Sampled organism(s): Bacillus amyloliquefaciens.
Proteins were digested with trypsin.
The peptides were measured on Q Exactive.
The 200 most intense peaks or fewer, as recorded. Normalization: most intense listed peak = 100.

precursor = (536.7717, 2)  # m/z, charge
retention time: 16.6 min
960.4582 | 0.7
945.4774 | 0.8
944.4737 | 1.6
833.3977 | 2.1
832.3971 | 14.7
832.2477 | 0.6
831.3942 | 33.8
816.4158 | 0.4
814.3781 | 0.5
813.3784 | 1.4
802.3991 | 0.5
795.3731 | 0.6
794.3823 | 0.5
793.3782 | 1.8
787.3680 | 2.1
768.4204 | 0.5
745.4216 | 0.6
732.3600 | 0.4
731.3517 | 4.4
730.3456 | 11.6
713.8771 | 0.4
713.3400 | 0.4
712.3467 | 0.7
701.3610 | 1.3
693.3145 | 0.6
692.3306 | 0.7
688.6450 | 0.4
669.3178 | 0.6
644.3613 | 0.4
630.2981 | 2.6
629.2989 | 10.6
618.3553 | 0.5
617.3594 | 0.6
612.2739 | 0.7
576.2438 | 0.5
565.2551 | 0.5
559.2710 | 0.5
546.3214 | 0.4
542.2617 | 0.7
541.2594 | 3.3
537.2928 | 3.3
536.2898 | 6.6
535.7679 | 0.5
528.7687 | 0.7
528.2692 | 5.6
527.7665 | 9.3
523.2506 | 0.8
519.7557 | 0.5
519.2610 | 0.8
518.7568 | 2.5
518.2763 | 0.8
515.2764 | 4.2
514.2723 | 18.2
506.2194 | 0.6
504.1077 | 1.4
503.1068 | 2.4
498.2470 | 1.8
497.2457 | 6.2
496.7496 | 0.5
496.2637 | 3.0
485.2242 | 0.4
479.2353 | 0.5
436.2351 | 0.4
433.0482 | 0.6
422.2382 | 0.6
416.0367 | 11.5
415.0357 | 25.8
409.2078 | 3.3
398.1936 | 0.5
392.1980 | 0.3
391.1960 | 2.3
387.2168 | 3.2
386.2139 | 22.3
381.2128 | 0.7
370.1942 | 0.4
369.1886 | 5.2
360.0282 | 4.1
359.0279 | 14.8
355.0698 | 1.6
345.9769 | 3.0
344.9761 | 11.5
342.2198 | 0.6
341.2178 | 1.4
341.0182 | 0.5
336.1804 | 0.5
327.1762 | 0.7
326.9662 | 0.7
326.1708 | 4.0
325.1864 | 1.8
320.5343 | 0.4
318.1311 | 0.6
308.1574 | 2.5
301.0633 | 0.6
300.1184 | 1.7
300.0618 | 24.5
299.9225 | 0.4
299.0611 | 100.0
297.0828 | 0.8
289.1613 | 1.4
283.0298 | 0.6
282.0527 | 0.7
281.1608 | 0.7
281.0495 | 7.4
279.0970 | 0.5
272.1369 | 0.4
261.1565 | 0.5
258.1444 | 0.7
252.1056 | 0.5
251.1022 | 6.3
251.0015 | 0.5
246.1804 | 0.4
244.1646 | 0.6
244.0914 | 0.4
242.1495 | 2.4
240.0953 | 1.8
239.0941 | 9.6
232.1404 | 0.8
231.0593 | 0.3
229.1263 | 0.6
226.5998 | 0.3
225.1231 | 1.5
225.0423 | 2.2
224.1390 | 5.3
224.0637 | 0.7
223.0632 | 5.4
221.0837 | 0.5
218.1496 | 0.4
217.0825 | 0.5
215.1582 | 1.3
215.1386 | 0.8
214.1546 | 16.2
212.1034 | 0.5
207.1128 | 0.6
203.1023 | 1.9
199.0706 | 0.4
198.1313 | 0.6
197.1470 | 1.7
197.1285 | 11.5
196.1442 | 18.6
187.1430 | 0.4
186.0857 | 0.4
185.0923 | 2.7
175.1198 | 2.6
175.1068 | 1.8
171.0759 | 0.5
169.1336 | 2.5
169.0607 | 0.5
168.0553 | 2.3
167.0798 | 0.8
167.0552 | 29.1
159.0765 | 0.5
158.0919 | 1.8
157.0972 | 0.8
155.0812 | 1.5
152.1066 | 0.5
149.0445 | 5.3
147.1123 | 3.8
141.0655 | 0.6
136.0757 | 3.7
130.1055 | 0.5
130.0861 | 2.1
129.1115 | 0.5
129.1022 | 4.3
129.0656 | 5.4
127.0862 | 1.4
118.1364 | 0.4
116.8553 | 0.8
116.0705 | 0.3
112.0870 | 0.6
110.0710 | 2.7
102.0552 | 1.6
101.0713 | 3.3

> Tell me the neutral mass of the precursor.
The value is 1071.529 Da, the product of (m/z − 1.00728) and 2.

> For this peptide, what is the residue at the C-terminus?
R, that is, arginine.

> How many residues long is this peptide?
Residue count: 10.

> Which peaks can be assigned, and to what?
a1	101.0713
imm. R-NH3	112.0870
imm. R	129.1115
y1-NH3	158.0919
y1	175.1198
int. PGG	212.1034
a2	214.1546
a2 iso1	215.1582
b2-H2O	224.1390
b2-NH3	225.1231
y2	232.1404
b2	242.1495
y3-NH3	272.1369
y3	289.1613
int. TTD-H2O	300.1184
int. TTD	318.1311
b3-H2O	325.1864
b3-NH3	326.1708
b3-NH3 iso1	327.1762
y4-NH3	369.1886
y4-NH3 iso1	370.1942
y4	386.2139
y4 iso1	387.2168
y5-NH3	497.2457
y5-NH3 iso1	498.2470
y5	514.2723
y5 iso1	515.2764
prec-H2O++	527.7665
prec-H2O++ iso1	528.2692
prec-H2O++ iso2	528.7687
b5-H2O	541.2594
b5-H2O iso1	542.2617
b5	559.2710
y6-NH3	612.2739
y6	629.2989
y6 iso1	630.2981
b6-H2O	669.3178
y7	730.3456
y7 iso1	731.3517
y7 iso2	732.3600
y8-H2O	813.3784
y8-H2O iso1	814.3781
y8	831.3942
y8 iso1	832.3971
y8 iso2	833.3977
y9	944.4737
y9 iso1	945.4774

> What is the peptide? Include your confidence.
QITTDQPGGR
Estimated confidence: 0.99
Alternative assignments: n/a

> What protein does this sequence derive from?
GTP cyclohydrolase 1 type 2 homolog (PV946_02635, A0AAP3YCU8), residues 78 to 87.